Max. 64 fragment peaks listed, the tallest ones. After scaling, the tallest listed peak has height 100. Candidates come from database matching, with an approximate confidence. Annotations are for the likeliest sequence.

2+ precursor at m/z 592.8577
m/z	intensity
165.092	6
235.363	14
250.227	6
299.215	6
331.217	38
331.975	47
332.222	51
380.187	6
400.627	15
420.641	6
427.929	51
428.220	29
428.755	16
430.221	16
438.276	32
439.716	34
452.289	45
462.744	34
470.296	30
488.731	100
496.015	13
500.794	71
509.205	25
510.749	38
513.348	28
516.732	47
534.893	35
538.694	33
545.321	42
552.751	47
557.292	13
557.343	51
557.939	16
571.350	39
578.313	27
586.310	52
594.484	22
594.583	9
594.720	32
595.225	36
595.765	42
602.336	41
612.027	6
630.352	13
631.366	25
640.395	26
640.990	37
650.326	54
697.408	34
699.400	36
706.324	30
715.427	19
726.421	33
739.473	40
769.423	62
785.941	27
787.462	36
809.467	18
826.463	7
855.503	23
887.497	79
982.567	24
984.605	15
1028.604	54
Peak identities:
| m/z | ion |
|---|---|
| 331.217 | y_2 |
| 452.289 | b_5-H2O |
| 470.296 | b_5 |
| 500.794 | y_9^2 |
| 545.321 | y_4 |
| 557.343 | y_10^2 |
| 602.336 | y_5 |
| 640.395 | b_7 |
| 697.408 | y_6-H2O |
| 715.427 | y_6 |
| 739.473 | b_8 |
| 769.423 | y_7-NH3 |
| 887.497 | y_8 |
| 982.567 | y_9-H2O |
Putative peptide: AIITALGVDRR
Probability: 99%
Mods: none | Calculated monoisotopic mass: 1183.7037 Da | Share of listed intensity explained: 30% | Cleavages seen: 8 of 10 | Neutral mass: 1183.701 Da | Order not shown by the fragments: T4-A5

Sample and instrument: Derived from Sus scrofa domesticus. The proteins were cleaved with trypsin. The spectra were recorded on timsTOF Pro.